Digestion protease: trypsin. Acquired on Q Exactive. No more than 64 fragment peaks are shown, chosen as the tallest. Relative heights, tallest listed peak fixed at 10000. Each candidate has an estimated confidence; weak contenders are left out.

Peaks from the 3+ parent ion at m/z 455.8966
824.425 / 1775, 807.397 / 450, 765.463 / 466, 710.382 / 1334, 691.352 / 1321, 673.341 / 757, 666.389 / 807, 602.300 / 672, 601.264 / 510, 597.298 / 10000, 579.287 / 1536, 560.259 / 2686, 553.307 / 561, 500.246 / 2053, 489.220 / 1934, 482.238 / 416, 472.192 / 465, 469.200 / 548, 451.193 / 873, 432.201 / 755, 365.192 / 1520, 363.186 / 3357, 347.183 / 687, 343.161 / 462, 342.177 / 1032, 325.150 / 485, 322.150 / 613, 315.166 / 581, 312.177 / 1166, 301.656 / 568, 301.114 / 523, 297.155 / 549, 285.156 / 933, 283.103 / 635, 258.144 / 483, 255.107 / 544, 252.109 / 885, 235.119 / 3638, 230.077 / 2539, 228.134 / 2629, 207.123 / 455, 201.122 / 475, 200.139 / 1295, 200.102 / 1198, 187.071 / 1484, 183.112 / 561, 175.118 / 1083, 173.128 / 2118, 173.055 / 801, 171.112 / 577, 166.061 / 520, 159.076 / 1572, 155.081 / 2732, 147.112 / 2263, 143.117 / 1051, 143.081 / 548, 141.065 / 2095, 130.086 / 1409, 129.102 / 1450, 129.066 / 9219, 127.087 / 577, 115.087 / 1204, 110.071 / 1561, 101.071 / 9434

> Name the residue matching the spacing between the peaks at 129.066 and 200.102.
The observed gap, 71.036, agrees with the residue mass of alanine (A), 71.037.

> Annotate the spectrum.
- y5+, 597.298
- a2+, 101.071
- b2+, 129.066
- int. PH, 235.119
- y3+, 363.186
- int. LN, 228.134
- int. DGG, 230.077
- y1+, 147.112
- y4+, 500.246
- y7+, 824.425
- int. AD-CO, 159.076
- imm H, 110.071
- y5-H2O+, 579.287
- int. AD, 187.071
- y1-H2O+, 129.102
- y1-NH3+, 130.086
- y6+, 710.382
- int. LN-CO, 200.139
- int. AA-CO, 115.087
- b3+, 200.102
- int. GL-CO, 143.117
- int. GGLN, 342.177
- int. GLN, 285.156
- int. PHSE, 451.193
- int. DG, 173.055
- y6-NH3++, 347.183
- int. PHS, 322.150
- int. GL, 171.112
- int. AA, 143.081
- int. ADGG, 301.114
- y2-H2O+, 258.144
- int. DGGL, 343.161
- int. PH-CO, 207.123
- y7-NH3+, 807.397
- y4-H2O+, 482.238

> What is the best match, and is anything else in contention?
* GAADGGLNIPHSEK (prob. 99%)